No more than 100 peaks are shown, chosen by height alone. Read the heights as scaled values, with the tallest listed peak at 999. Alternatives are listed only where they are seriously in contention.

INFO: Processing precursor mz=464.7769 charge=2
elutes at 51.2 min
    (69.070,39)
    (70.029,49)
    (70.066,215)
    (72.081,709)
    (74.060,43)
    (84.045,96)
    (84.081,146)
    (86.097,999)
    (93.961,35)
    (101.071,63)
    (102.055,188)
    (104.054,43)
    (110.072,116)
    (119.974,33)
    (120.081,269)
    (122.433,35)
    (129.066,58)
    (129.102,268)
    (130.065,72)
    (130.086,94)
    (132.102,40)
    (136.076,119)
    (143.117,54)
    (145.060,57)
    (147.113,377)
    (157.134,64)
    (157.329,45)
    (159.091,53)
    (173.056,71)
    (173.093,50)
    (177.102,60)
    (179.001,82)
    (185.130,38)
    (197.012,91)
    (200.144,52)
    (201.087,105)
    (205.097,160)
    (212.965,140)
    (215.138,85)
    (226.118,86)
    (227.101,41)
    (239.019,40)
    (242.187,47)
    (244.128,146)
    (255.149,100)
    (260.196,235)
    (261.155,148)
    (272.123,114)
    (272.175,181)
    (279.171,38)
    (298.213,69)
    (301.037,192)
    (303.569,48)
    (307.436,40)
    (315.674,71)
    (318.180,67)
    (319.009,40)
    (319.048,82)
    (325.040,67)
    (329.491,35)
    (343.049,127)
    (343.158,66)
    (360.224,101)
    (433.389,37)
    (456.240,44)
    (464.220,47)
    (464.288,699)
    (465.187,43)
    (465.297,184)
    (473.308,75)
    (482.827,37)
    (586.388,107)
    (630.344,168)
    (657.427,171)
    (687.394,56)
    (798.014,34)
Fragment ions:
- imm V, 72.08
- imm K-NH3, 84.08
- imm L/I, 86.10
- y(1)-H2O, 129.10
- y(1)-NH3, 130.09
- a(2), 145.06
- y(1), 147.11
- b(2), 173.06
- a(3), 244.13
- y(2), 261.16
- b(3), 272.12
- internal-ALI, 298.21
- b(4), 343.16
- y(3), 360.22
- b(5), 456.24
- y(4), 473.31
- y(5), 586.39
- y(6), 657.43
Assignment: N[+0.9840]GVALIVNK (toss-up); alternatively N[+0.9840]GVAIIVNK (toss-up)
The I/L forms fit the peaks equally well.
Measured neutral mass: 927.539 Da

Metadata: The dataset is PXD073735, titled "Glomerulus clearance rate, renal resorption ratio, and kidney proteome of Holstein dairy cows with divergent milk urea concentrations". Origin (species): Bos taurus. Recorded for this sample: strain: German Holstein; material: kidney cortex and medulla; medium: total mixed ration, 15% crude protein. Digestion enzyme: trypsin. Mass spectrometer used: Q Exactive HF.